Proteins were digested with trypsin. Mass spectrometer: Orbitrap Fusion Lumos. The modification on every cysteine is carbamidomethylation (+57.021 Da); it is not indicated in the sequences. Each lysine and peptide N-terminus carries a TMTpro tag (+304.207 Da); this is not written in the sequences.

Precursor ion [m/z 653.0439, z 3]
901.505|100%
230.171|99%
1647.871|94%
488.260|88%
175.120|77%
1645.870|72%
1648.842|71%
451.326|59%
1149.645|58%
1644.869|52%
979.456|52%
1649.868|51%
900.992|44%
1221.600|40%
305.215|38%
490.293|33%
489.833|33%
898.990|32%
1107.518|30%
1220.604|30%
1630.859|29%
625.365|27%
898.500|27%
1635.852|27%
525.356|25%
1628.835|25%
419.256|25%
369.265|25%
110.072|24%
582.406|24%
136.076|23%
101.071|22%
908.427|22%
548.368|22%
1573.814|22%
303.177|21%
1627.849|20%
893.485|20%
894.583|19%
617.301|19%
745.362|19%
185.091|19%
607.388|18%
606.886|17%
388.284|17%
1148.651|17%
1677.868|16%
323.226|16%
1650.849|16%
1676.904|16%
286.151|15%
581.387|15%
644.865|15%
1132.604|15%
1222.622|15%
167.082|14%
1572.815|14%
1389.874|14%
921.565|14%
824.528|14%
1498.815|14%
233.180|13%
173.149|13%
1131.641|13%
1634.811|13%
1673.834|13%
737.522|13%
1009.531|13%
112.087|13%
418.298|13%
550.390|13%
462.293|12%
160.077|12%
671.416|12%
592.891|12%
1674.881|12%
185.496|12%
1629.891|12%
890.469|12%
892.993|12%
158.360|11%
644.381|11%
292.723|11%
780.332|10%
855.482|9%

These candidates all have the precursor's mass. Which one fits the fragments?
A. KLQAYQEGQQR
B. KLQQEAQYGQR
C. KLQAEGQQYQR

A, KLQAYQEGQQR. Count the b and y ions that match: 14 for A, 8 for B and 10 for C.

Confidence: 99%
Interpreted peaks:
- y1, 175.12
- y2, 303.18
- y4, 488.26
- y5, 617.30
- y6, 745.36
- y7, 908.43
- y8, 979.46
- y9, 1107.52
- y10, 1220.60
- b1, 737.52
- b1++, 369.27
- b3++, 489.83
- b4++, 525.36
- b5++, 606.89
- y2-NH3, 286.15
- Q immonium, 101.07
- R-NH3 immonium, 112.09
- Y immonium, 136.08
- whole tag, 305.22
- b5++ isotope, 607.39
- y10 isotope, 1221.60